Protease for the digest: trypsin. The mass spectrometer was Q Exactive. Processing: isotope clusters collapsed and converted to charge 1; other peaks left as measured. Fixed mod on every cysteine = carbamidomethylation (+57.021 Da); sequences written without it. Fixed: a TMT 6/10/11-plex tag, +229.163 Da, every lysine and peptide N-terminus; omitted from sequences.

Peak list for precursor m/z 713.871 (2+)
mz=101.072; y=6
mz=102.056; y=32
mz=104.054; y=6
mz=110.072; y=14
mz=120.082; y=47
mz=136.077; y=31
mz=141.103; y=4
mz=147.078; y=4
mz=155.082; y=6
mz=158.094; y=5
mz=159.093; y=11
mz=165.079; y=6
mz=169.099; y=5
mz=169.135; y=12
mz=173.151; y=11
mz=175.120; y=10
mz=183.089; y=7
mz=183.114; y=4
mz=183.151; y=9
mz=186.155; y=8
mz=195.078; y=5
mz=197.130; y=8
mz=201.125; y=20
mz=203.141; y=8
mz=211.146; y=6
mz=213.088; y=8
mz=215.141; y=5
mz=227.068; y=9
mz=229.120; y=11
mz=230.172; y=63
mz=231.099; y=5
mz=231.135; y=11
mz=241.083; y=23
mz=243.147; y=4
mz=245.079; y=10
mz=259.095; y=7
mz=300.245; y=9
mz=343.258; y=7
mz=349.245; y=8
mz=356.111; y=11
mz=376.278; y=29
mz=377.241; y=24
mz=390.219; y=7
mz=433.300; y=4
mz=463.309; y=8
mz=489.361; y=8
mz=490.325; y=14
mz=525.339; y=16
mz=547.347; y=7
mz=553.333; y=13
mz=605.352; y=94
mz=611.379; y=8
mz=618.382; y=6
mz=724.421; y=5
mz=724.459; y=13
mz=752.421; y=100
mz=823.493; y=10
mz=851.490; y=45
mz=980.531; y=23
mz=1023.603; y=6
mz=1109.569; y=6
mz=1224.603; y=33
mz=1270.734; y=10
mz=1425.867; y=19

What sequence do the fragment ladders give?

From precursor m/z 713.871 and charge 2+, the neutral mass comes to 1425.727 Da.

b series, N-terminal end first, starting from the mass of a proton (1.007):
b1 377.241: +376.234 = F with the terminal +229.16
b2 490.325: +113.084 = L/I
b3 605.352: +115.027 = D
b4 752.421: +147.069 = F
b5 851.490: +99.069 = V
b6 980.531: +129.041 = E
b7 1109.569: +129.038 = E
b8 1224.603: +115.034 = D
What remains between the final b ion and the whole peptide (MH+, less water)? 184.12 = perhaps A + L/I (order unknown)

Result: FLDFVEED[gap 184.12], incomplete where a mass is shown. I and L are not distinguished.

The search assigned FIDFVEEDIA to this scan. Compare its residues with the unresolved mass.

IA weighs 184.121, for the gap of 184.12.
Whole peptide: calculated 1425.723 Da, measured 1425.727.

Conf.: firm, 99%
Assigned peaks: 102.056 [immonium E], 120.082 [immonium F], 201.125 [internal ID-CO], 203.141 [y2], 227.068 [internal ED-H2O], 229.120 [internal ID], 230.172 [tag ion], 231.099 [internal EE-CO], 241.083 [internal EE-H2O], 245.079 [internal ED], 259.095 [internal EE], 349.245 [a1], 377.241 [b1], 490.325 [b2], 605.352 [b3], 724.421 [a4], 752.421 [b4], 823.493 [a5], 851.490 [b5], 980.531 [b6], 1109.569 [b7], 1224.603 [b8]